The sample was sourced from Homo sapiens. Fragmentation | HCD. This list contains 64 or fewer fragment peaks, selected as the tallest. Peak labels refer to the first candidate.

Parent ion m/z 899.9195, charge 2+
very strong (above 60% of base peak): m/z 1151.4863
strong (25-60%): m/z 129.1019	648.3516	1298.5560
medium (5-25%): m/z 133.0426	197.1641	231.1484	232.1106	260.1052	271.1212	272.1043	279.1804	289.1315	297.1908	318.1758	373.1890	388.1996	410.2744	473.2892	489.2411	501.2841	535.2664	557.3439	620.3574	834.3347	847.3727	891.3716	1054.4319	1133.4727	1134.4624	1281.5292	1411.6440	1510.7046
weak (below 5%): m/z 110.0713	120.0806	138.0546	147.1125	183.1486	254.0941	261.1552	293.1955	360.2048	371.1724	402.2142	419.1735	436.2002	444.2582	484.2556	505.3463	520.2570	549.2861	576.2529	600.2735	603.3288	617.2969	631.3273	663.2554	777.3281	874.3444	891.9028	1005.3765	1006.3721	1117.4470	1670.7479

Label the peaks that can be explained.
y1 +K (147.1125) | y2 +N (261.1552) | y3 +G (318.1758) | y5 +GN (489.2411) | y6 +Q (617.2969) | y7 +C(cam) (777.3281) | y9 +GG (891.3716) | y10 +Y (1054.4319) | y11 +P (1151.4863) | y11^2 (576.2529) | y12 +F (1298.5560) | y13 +L (1411.6440) | y14 +V (1510.7046) | y15 +C(cam) (1670.7479) | b2 +KC(cam) (289.1315) | b3 +V (388.1996) | b4 +L (501.2841) | b5 +F (648.3516) | y1-18 (129.1019) | y6-17 (600.2735) | y9-17 (874.3444) | y11-17 (1134.4624) | y12-17 (1281.5292) | b2-18 (271.1212) | b2-17 (272.1043) | b3-17 (371.1724) | b4-17 (484.2556) | b5-17 (631.3273) | a3 (360.2048) | a4 (473.2892) | a5 (620.3574) | internal C(cam)V-28 (232.1106) | internal C(cam)V (260.1052) | internal C(cam)VL (373.1890) | internal C(cam)VLF (520.2570) | internal PYGGC(cam)Q (663.2554) | immonium F (120.0806) | immonium C(cam) (133.0426)

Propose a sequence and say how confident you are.
KC(cam)VLFPYGGC(cam)QGNGNK (0.99)

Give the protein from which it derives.
Protein AMBP (AMBP, P02760), residues 311 to 326.

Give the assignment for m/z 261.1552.
m/z 261.1552 is identified as y2, representing the last 2 residues (NK), charge 1+.

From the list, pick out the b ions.
b2, b3, b4 and b5.